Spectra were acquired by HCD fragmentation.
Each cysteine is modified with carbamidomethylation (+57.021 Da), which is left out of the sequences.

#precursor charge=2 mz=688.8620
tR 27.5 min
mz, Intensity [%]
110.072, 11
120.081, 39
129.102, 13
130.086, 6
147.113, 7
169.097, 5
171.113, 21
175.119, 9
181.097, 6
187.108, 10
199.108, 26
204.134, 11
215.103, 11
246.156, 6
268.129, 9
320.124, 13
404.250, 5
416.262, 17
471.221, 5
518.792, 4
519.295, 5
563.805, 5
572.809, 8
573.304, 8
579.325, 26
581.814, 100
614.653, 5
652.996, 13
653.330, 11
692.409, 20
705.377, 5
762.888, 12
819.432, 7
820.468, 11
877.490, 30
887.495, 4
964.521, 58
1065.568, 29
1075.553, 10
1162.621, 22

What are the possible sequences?
VDPTSGQLYGLAR
Probability: 99%

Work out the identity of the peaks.
ion	m/z
GL internal	171.11
y1	175.12
PT-H2O internal	181.10
a2	187.11
PT internal	199.11
b2	215.10
y2	246.16
y4	416.26
PTSGQ internal	471.22
y11-H2O^2	572.81
y11-NH3^2	573.30
y5	579.33
y11^2	581.81
y6	692.41
y7	820.47
y8	877.49
y9	964.52
y10	1065.57
y11	1162.62